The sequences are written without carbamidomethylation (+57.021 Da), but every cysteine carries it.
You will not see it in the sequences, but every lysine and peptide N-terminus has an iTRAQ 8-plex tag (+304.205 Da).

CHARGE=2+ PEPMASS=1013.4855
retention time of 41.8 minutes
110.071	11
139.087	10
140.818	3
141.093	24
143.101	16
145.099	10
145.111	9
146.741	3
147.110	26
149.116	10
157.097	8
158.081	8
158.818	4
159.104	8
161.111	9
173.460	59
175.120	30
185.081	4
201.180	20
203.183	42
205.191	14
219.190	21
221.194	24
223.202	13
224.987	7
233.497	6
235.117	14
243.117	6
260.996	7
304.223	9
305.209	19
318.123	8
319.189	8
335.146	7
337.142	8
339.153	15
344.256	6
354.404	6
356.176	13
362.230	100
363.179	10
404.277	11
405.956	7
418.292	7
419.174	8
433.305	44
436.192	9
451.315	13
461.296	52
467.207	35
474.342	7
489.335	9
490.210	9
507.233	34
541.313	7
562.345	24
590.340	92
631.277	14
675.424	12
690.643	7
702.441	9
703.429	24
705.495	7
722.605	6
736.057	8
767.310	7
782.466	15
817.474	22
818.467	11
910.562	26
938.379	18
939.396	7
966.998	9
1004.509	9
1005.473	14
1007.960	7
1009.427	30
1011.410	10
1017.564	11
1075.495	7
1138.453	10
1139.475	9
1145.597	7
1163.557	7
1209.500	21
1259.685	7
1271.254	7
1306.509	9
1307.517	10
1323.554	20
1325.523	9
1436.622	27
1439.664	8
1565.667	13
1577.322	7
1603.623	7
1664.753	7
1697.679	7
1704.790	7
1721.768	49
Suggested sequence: GVEINAEAGNMEATCR
How sure: very strong, 99%
Elemental formula: C74[13C]7H136N25[15N]O30S2; Calculated monoisotopic mass: 2024.9562 Da; Precursor error: +0.1 ppm; Intensity explained: 42%; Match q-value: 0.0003; Stretches of unproven order: M11-E12
Matched peaks: 175.12: y1+, 335.15: y2+, 436.19: y3+, 507.23: y4+, 767.31: y6+, 938.38: y8+, 1009.43: y9+, 1138.45: y10+, 1209.50: y11+, 1323.55: y12+, 1436.62: y13+, 1565.67: y14+, 1664.75: y15+, 362.23: b1+, 461.30: b2+, 590.34: b3+, 703.43: b4+, 817.47: b5+, 1017.56: b7+, 1145.60: b9+, 318.12: y2-NH3+, 419.17: y3-NH3+, 490.21: y4-NH3+, 1306.51: y12-NH3+, 433.31: a2+, 562.35: a3+, 1307.52: y12-NH3+ 13C

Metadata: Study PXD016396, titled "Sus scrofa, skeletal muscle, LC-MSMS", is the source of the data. The sample material stems from Sus scrofa domesticus. Recorded for this sample: run type: fraction series; strain: Duroc x Landrace x Large White crossbred; material: longissimus dorsi skeletal muscle; multiplexed diets: control (1.31% lysine), lysine deficiency (0.83% lysine), lysine rescue, pooled reference; fraction: 8. The peptides come from proteins digested with trypsin. The fragmentation method was HCD, and the measurements were made on Orbitrap Fusion.